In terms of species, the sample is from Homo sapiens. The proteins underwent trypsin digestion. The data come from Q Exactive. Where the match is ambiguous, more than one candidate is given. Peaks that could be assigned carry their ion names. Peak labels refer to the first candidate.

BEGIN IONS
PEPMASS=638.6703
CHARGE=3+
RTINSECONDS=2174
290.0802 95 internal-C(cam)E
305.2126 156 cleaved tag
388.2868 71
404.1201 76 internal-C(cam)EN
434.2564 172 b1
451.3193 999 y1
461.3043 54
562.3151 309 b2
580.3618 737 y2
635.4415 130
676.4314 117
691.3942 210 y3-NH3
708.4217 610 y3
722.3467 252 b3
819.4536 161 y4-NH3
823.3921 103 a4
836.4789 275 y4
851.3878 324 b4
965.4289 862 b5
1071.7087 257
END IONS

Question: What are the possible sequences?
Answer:
1. (tmtpro)-EQC(cam)ENLQQEK(tmtpro)	0.99